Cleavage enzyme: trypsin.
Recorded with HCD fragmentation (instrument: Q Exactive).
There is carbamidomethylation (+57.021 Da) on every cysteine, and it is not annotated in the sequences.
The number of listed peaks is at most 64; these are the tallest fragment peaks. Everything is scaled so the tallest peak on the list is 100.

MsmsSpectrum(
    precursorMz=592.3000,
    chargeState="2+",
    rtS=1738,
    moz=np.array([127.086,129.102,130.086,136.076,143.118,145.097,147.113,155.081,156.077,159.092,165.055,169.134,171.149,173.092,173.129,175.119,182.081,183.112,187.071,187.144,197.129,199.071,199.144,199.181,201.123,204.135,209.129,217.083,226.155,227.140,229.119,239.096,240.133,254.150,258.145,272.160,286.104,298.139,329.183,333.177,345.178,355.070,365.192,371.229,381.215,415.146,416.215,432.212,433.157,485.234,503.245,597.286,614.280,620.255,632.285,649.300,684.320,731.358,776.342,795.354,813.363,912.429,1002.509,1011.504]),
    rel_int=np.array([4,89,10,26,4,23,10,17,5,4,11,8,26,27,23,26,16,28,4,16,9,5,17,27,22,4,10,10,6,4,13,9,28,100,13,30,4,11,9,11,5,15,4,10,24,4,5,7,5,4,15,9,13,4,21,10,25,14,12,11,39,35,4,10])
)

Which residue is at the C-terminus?
Residue: tyrosine (Y).

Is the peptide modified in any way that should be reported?
No modifications to list.

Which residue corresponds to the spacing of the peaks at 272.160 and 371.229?
gap=99.069; residue=valine (V); residue mass=99.068

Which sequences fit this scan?
ATVVESSEKAY
Match probability: 99%

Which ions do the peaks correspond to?
254.150,b3-H2O+
813.363,y7+
912.429,y8+
272.160,b3+
173.092,b2+
136.076,imm Y
684.320,y6+
381.215,y3+
145.097,a2+
155.081,b2-H2O+
182.081,y1+
795.354,y7-H2O+
371.229,b4+
1011.504,y9+
329.183,internal EKA
597.286,y5+
432.212,internal SSEK
433.157,internal ESSE
416.215,internal SEKA
345.178,internal SEK
1002.509,b10+